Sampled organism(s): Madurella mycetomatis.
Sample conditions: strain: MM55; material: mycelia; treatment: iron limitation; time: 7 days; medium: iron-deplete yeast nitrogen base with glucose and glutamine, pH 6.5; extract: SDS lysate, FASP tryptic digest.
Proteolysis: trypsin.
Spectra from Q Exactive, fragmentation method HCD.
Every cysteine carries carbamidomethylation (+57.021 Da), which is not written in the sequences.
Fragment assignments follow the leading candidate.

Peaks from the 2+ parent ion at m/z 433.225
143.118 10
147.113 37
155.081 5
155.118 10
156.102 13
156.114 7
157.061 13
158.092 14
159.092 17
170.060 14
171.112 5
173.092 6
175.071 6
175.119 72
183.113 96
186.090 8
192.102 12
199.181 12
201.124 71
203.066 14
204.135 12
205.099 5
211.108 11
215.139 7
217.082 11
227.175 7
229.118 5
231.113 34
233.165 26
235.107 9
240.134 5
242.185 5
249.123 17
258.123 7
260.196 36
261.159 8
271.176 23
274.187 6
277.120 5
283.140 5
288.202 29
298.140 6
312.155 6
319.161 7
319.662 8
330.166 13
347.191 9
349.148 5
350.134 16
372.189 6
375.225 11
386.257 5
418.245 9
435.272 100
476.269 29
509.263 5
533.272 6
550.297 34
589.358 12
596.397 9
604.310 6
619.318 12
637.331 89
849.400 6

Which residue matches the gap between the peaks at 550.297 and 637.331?
Here the gap is 87.034, a match for serine (S) with its residue mass of 87.032.

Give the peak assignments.
m/z 158.092: y1-NH3+
m/z 175.071: int. SD-CO
m/z 175.119: y1+
m/z 201.124: a2+
m/z 203.066: int. SD
m/z 211.108: b2-H2O+
m/z 229.118: b2+
m/z 233.165: int. FL-CO
m/z 261.159: int. FL
m/z 271.176: y2-NH3+
m/z 288.202: y2+
m/z 298.140: b3-H2O+
m/z 350.134: int. SDF
m/z 418.245: y3-NH3+
m/z 435.272: y3+
m/z 533.272: y4-NH3+
m/z 550.297: y4+
m/z 619.318: y5-H2O+
m/z 637.331: y5+

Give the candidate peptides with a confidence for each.
EVSDFLR
Match probability: 98%

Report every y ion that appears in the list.
y1, y2, y3, y4 and y5.